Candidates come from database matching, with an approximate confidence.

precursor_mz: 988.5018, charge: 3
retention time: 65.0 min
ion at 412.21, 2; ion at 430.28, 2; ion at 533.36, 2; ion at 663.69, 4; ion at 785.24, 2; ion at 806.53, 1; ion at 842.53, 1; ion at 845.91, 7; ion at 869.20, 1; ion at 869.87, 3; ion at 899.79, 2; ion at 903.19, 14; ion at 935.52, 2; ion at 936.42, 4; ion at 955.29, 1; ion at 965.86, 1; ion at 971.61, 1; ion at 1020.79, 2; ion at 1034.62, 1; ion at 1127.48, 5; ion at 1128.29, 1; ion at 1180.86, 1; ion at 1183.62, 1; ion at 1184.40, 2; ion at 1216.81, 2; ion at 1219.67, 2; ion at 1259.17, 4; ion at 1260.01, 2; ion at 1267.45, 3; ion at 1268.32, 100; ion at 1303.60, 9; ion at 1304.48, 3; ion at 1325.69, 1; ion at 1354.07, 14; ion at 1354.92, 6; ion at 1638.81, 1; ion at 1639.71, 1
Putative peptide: TGVTAPAINVIENDKDYKVEMAAPGMTK
Estimated confidence: 0.99
Mods: none | Molecular formula: C128H211N33O43S2 | Monoisotopic mass: 2962.4780 Da | Cleavages seen: 8 of 27 | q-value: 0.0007 | From protein: Hsp20/alpha crystallin family protein (DW011_06320, A0A0P0FDI3) | Location: 27-54 | Measured neutral mass: 2962.484 Da | Residues the ladder does not order: T1-V3, P6-I8, N9-D14, K15-D16, Y17-V19, E20-A23, P24-K28
Interpreted peaks:
412.21	b(5)-H2O
430.28	b(5)
533.36	y(5)
663.69	y(12)++
785.24	y(14)++
903.19	y(25)+++
935.52	y(9)
1127.48	y(20)++
1303.60	y(24)++
1354.07	y(25)++
1638.81	b(16)
1639.71	b(16) isotope

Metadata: Sample source (organism): Bacteroides thetaiotaomicron. Experimental condition: strain: 3731. Peptides were generated by digestion with trypsin. The measurements used LTQ Orbitrap Classic as the mass spectrometer and CID for fragmentation. Fragments were measured at unit resolution, so match them within 0.5 m/z.